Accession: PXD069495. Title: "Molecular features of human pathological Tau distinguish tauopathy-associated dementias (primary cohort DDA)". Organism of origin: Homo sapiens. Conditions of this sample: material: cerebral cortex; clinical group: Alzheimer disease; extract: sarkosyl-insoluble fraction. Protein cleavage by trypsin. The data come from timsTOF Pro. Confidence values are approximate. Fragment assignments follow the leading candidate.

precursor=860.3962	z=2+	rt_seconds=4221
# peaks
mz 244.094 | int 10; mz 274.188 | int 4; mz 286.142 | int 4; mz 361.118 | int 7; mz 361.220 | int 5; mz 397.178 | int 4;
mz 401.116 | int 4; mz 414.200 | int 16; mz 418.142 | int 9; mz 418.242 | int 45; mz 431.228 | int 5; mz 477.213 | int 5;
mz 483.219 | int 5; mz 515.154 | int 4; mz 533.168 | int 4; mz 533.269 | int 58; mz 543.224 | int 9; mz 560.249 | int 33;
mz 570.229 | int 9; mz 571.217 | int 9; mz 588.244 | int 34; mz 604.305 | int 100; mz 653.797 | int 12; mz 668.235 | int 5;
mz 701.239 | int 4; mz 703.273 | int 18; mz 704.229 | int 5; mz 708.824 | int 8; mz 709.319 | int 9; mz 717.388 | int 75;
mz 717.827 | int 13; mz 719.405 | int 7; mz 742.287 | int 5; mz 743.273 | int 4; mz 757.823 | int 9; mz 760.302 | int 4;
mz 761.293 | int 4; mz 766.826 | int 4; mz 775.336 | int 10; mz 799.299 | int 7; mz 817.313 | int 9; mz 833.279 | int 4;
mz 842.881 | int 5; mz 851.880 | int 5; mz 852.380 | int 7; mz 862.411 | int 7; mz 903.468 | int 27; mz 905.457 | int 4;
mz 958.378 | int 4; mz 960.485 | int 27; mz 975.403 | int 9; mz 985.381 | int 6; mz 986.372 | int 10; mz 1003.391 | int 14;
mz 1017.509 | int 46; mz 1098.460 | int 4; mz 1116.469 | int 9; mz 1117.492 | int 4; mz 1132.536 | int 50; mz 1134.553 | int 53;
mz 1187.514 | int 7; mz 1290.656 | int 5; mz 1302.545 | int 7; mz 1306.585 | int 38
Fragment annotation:
- y(2), 274.188
- y(3), 361.220
- y(4), 418.242
- y(5), 533.269
- y(6), 604.305
- y(7), 717.388
- y(8), 903.468
- y(9), 960.485
- y(10), 1017.509
- y(11), 1132.536
- y(12), 1306.585
- y(12)^2+, 653.797
- y(13)^2+, 717.827
- y(14)^2+, 775.336
- b(3), 286.142
- b(4), 414.200
- b(5), 588.244
- b(6), 703.273
- b(7), 760.302
- b(8), 817.313
- b(9), 1003.391
- b(10), 1116.469
- b(11), 1187.514
- b(12), 1302.545
- y(13)-H2O^2+, 708.824
- y(13)-NH3^2+, 709.319
- y(14)-NH3^2+, 766.826
- b(4)-NH3, 397.178
- b(5)-H2O, 570.229
- b(5)-NH3, 571.217
- b(7)-H2O, 742.287
- b(7)-NH3, 743.273
- b(8)-H2O, 799.299
- b(9)-H2O, 985.381
- b(9)-NH3, 986.372
- b(10)-H2O, 1098.460
- a(5), 560.249
- a(9), 975.403
- precursor-NH3^2+, 851.880
- int. DQ, 244.094
- int. DQC[+71.0371], 418.142
- int. DQC[+71.0371]D, 533.168
- precursor-NH3^2+ 13C, 852.380
Suggested sequence: GLDQC[+71.0371]DGGWLADGSVR 99%
Mods: propionamide on C5
Intensity explained: 83%
Cleavages seen: 13 of 15
From protein: Hyaluronan and proteoglycan link protein 2 (HAPLN2, Q9GZV7)